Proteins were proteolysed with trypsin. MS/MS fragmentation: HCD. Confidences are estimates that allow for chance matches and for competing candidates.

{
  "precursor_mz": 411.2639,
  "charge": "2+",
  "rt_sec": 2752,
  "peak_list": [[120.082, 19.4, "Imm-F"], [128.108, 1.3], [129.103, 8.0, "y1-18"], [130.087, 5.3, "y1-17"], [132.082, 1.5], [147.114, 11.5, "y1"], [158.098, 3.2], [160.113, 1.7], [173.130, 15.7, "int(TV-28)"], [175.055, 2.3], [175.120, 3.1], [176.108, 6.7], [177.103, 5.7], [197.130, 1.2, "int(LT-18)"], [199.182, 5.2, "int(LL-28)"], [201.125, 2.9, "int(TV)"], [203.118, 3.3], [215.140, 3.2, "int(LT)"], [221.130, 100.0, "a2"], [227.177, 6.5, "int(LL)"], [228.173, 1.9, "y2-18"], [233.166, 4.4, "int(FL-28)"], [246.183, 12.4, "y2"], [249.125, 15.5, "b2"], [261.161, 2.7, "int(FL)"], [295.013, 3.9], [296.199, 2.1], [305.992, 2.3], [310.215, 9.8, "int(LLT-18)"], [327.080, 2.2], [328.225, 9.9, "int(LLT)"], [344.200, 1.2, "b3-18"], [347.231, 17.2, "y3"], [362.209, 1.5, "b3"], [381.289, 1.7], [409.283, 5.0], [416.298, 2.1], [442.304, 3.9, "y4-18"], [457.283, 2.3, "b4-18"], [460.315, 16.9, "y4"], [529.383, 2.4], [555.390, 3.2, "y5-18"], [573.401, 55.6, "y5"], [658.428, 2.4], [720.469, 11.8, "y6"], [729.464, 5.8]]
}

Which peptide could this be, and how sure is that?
{"TFLLTVK": "very strong, 99%"}

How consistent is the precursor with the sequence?
m/z (calc) = 411.2602; error = +9.0 ppm.

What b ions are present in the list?
b2 and b3.

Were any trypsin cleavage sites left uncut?
No.

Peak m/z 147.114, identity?
You are looking at y1 at m/z 147.114, which corresponds to the last residue (K), charge 1+.